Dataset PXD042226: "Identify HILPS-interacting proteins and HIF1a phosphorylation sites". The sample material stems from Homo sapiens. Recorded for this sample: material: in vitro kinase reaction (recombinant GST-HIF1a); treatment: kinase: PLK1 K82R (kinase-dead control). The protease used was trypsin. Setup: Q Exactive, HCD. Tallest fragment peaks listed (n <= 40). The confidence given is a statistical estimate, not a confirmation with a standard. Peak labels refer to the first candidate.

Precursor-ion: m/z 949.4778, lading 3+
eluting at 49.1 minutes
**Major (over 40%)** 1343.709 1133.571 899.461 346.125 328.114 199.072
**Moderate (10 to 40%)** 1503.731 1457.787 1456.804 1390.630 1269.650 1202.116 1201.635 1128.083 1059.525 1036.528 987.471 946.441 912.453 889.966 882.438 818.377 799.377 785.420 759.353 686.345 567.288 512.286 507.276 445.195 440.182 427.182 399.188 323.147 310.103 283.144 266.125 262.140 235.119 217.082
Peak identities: b(2)-H2O at 199.072 | b(2) at 217.082 | internal PH at 235.119 | y(2) at 262.140 | internal AH[Carbamidomethyl] at 266.125 | internal H[Carbamidomethyl]Q at 323.147 | b(3)-H2O at 328.114 | b(3) at 346.125 | b(4)-H2O at 427.182 | internal FYE at 440.182 | b(4) at 445.195 | y(4) at 512.286 | y(10)++ at 567.288 | y(6) at 686.345 | y(7) at 785.420 | y(8)-NH3 at 882.438 | y(15)++ at 889.966 | y(8) at 899.461 | y(9) at 1036.528 | y(19)++ at 1128.083 | y(10) at 1133.571 | y(20)++ at 1201.635 | y(12) at 1343.709 | b(11) at 1390.630 | y(13) at 1456.804 | b(12) at 1503.731
Proposed peptide: ESEVFYELAH[Carbamidomethyl]QLPLPHNVSSHLDK - likely
Observed mass: 2845.412 Da